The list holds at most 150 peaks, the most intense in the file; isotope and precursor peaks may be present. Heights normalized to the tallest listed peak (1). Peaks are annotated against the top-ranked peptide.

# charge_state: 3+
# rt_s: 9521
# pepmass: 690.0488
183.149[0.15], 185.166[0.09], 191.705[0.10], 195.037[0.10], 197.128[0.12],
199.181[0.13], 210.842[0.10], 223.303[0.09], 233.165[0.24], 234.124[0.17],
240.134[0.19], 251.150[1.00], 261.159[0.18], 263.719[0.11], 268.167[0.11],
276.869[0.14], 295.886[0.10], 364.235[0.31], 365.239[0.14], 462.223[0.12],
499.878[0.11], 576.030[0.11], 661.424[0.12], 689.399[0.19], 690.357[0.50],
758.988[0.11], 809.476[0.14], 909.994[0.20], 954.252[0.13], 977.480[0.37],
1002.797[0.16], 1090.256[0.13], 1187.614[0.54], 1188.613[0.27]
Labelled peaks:
- 462.223: y_4
- 977.480: y_9
- 1187.614: y_11
- 251.150: b_2
- 364.235: b_3
- 233.165: int(LF-28)
- 261.159: int(LF)
- 365.239: b_3 iso1
- 1188.613: y_11 iso1
What it could be:
1. LHLFIEKPITATLEEADK 90%
PTMs: none | Chemical formula: C95H154N22O29 | Matched intensity: 47% | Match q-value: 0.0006 | Source protein: Oxidoreductase, Gfo/Idh/MocA family (CT0991, Q8KDQ4) | Location: 88-105 | Residues the ladder does not order: L1-H2, F4-K7, P8-I9, T10-E14, E15-K18

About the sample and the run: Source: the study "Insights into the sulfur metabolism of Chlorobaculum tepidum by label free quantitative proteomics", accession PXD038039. The sample was sourced from Chlorobaculum tepidum TLS. The sample: material: whole cell lysate; time: 40 hours post incubation. The enzyme used for digestion was trypsin. These are HCD spectra.